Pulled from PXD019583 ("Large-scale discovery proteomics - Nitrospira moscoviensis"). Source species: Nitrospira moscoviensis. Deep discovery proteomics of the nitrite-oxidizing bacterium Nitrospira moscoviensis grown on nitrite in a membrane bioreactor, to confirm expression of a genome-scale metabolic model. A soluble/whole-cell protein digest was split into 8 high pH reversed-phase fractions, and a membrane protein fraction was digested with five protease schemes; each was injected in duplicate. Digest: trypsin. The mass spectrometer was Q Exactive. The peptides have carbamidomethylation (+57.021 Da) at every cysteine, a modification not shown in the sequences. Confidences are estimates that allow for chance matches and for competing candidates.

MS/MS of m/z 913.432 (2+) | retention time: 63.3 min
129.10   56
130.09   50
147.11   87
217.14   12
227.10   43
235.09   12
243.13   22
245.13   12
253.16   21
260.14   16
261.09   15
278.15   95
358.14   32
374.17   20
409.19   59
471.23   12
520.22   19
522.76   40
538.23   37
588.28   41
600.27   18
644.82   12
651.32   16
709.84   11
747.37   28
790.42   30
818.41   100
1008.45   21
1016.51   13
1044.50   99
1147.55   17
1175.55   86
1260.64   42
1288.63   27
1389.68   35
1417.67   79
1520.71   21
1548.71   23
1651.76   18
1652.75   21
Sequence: LREQGYAPEMIEMMK, 99%
Chemical formula: C78H128N20O24S3
Bond coverage: 8 of 14
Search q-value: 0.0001
Measured neutral mass: 1824.849 Da
Order not fixed by the main ion series: L1-Y6, P8-E9
Peak labels: {"y1": 147.11, "y2": 278.15, "y3": 409.19, "y4": 538.23, "y5": 651.32, "y8": 1008.45, "b6": 747.37, "b7": 818.41, "b9": 1044.50, "b9 2+": 522.76, "b10": 1175.55, "b10 2+": 588.28, "b11": 1288.63, "b11 2+": 644.82, "b12": 1417.67, "b13": 1548.71, "y1-H2O": 129.10, "y1-NH3": 130.09, "y2-H2O": 260.14, "y4-H2O": 520.22, "b2-NH3": 253.16, "a7": 790.42, "a9": 1016.51, "a10": 1147.55, "a11": 1260.64, "a12": 1389.68, "a13": 1520.71, "internal MI-CO": 217.14, "internal PE": 227.10, "internal IE": 243.13, "internal MI": 245.13, "internal EM": 261.09, "internal PEM": 358.14, "internal EMI": 374.17, "internal REQG": 471.23, "internal PEMIE": 600.27}